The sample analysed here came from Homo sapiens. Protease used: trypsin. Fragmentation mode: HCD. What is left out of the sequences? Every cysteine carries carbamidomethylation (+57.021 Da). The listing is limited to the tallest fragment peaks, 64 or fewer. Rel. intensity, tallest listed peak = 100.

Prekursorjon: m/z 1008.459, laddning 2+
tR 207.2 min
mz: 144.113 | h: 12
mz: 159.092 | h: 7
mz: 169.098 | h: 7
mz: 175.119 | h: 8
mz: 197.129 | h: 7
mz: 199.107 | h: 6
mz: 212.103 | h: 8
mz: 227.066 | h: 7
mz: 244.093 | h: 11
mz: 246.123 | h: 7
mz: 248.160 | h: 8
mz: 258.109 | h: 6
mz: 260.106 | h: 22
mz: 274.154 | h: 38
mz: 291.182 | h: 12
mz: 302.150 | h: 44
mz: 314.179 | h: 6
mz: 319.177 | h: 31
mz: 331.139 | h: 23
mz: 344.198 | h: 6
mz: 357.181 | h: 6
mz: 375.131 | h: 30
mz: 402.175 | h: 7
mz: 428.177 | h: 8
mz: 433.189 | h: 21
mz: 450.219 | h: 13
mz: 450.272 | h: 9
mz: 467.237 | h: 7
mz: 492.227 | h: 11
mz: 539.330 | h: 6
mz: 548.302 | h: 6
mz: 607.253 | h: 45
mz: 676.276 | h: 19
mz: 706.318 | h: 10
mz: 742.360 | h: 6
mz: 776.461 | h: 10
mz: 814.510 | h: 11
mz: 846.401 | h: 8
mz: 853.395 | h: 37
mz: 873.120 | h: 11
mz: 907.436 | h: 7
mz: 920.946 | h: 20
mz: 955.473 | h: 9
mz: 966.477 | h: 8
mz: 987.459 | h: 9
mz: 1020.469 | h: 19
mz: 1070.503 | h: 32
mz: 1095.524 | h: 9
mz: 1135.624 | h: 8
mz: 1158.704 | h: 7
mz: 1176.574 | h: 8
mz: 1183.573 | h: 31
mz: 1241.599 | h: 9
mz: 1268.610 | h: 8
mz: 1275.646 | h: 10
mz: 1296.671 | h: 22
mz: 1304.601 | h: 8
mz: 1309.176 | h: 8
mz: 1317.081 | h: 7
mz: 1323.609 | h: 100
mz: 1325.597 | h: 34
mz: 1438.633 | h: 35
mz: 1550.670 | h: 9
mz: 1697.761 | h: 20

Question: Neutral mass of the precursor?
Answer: Subtract 1.00728 from the m/z and multiply the result by 2: 2014.903 Da.

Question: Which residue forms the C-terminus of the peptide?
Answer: K = lysine.

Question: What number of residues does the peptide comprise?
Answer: Residues: 16.

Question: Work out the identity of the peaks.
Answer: 248.16 is y2 +TK | 492.23 is y4 +DE | 607.25 is y5 +D | 706.32 is y6 +V | 853.40 is y7 +F | 966.48 is y8 +I | 1095.52 is y9 +E | 1323.61 is y11 +PM | 1438.63 is y12 +D | 1697.76 is y14 +MQ | 319.18 is b2 +[Carbamyl]-KF | 450.22 is b3 +M | 302.15 is b2-NH3 | 433.19 is b3-NH3 | 676.28 is b5-NH3 | 144.11 is a1 | 291.18 is a2 | 244.09 is QD internal | 260.11 is MQ internal | 375.13 is MQD internal

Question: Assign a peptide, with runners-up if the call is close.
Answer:
1) [Carbamyl]-KFMQDPMEIFVDDETK, high, 95%